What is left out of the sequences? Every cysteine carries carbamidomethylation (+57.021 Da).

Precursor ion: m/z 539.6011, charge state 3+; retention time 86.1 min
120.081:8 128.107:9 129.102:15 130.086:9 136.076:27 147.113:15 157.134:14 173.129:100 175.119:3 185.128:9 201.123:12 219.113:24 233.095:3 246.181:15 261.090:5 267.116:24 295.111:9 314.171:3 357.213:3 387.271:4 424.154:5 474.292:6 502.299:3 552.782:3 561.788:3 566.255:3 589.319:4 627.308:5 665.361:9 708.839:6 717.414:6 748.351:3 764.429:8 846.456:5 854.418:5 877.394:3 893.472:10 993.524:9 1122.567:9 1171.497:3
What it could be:
* SIYMEFEKDVEVK 0.99
Modified residues: none
Precursor mass error: +0.7 ppm
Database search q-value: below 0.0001
Organism: Dicentrarchus labrax
Observed mass: 1615.781 Da
Order taken from the database: S1-I2, V10-E11
Fragment matches: 120.081 (F immonium), 129.102 (y1-H2O), 130.086 (y1-NH3), 136.076 (Y immonium), 147.113 (y1), 173.129 (a2), 201.123 (b2), 233.095 (internal-ME-CO), 246.181 (y2), 261.090 (internal-ME), 267.116 (internal-YM-CO), 295.111 (internal-YM), 357.213 (y3-H2O), 424.154 (internal-YME), 474.292 (y4), 552.782 (y9-H2O++), 561.788 (y9++), 589.319 (y5), 627.308 (y10++), 708.839 (y11++), 717.414 (y6), 846.456 (y7), 993.524 (y8), 1122.567 (y9)

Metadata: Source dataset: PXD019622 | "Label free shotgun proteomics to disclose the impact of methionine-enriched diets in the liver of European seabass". The sample was prepared from Dicentrarchus labrax. Digestion was done with trypsin. Spectra were acquired on Q Exactive.